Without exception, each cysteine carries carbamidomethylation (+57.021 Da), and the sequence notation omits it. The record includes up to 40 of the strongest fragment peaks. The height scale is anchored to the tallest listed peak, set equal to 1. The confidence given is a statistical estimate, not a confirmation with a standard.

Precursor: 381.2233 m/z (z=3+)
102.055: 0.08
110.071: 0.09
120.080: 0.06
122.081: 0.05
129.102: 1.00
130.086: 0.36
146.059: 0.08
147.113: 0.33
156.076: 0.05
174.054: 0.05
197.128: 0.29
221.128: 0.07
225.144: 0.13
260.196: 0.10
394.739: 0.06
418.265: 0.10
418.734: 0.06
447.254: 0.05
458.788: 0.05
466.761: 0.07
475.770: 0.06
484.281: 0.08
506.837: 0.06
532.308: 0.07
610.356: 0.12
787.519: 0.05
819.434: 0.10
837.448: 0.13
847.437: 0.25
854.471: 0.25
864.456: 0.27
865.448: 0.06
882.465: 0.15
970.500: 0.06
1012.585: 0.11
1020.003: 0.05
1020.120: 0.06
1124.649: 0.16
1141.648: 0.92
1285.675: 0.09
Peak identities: 147.113 is y1 +K; 260.196 is y2 +L; 418.265 is y4 +GT; 532.308 is y5 +N; 610.356 is b5; 882.465 is b8 +NGT; 129.102 is y1-H2O; 130.086 is y1-NH3; 864.456 is b8-H2O; 865.448 is b8-NH3; 197.128 is a2; 854.471 is a8; 1141.648 is prec; 102.055 is E immonium
Shortlist:
1. (-17.03)-QLKKENGTLK 90%
Chemical formula: C50H88N14O16
Error: -1.9 ppm
Backbone bonds with an ion: 4 of 9
Species: Homo sapiens
Residues the ladder does not order: Q1-E5, G7-T8

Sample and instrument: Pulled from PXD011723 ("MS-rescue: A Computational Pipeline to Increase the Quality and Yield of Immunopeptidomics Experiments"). Species: Homo sapiens. Detergent lysis, W6/32 anti-HLA class I immunoprecipitation, acid elution, reversed-phase prefractionation pooled into two fractions (odd/even), nano-UPLC-MS/MS on Orbitrap Fusion Lumos, unspecific cleavage, label-free. Sample conditions: strain: Jurkat; material: cells; health: T-cell acute lymphoblastic leukemia; treatment: lysis with sodium deoxycholate; dose: 0.25% (w/v); extract: HLA class I immunoprecipitation (W6/32); fraction: pooled even fractions. Keep in mind that nobody digested this sample with a protease before measuring it. The measurements were made on Orbitrap Fusion Lumos.